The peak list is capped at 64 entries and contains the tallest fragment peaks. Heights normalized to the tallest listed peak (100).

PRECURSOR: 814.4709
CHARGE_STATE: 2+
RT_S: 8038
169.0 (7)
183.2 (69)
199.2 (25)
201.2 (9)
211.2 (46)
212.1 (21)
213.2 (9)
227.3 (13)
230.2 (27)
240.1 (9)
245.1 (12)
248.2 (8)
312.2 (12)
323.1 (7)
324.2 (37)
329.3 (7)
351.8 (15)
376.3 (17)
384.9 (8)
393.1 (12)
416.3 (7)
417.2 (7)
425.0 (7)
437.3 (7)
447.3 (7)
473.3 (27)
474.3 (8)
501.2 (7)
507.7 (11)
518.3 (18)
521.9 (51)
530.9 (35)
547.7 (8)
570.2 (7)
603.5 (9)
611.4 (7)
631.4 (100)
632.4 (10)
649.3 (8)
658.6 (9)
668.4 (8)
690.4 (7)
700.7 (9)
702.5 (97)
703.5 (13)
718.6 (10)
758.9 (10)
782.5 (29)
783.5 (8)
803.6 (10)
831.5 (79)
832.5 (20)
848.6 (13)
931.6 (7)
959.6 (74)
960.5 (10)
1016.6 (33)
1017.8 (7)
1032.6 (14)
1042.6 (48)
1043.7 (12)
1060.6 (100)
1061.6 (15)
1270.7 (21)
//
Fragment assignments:
447.3 b2 +[TMT6plex]-C[Carbamidomethyl]G
518.3 b3 +A
631.4 b4 +I
702.5 b5 +A
831.5 b6 +E
959.6 b7 +Q
1060.6 b8 +T
1270.7 b10 +PI
227.3 y2-18
501.2 b3-17
1042.6 b8-18
931.6 a7
1032.6 a8
632.4 b4+i
703.5 b5+i
832.5 b6+i
960.5 b7+i
1043.7 b8-18+i
1061.6 b8+i
Top hit: [TMT6plex]-C[Carbamidomethyl]GAIAEQTPILLL
Assignment confidence: 99%
Other candidates: none in contention
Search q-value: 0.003
Protein match: Leucine-rich PPR motif-containing protein, mitochondrial (LRPPRC, P42704)
Measured neutral mass: 1626.927 Da
Peptide ends: one end was not made by the enzyme
Order taken from the database: C1-G2, P9-I10

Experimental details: This one is from Homo sapiens. Protein digestion was performed with trypsin. Acquired on Orbitrap Fusion with HCD. Fragment tolerance: 0.5 m/z.